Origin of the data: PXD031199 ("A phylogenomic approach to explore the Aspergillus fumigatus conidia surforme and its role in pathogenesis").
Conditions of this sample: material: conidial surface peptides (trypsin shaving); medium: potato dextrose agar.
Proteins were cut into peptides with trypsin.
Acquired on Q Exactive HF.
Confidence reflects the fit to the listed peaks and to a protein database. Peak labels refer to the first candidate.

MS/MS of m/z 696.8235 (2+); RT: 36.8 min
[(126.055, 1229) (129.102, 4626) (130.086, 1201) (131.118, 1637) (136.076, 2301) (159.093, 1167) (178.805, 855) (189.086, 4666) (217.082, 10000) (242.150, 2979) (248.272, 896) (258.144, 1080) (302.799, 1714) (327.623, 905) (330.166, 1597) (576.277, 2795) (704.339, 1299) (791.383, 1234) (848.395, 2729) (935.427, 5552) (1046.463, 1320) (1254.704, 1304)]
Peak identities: {"576.277": "y5", "704.339": "y6", "791.383": "y7", "848.395": "y8", "935.427": "y9", "217.082": "b2", "330.166": "b3", "129.102": "y1-18", "130.086": "y1-17", "258.144": "y2-18", "1046.463": "y10-17", "189.086": "a2", "242.150": "internal-LQ", "159.093": "immonium W"}
Suggested sequence: SELQSGSQGGWEK
Certainty: 99%
Modifications: none
Calculated mass: 1391.6317 Da
Share of listed intensity explained: 80%
Backbone bonds with an ion: 7 of 12
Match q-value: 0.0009
Measured neutral mass: 1391.632 Da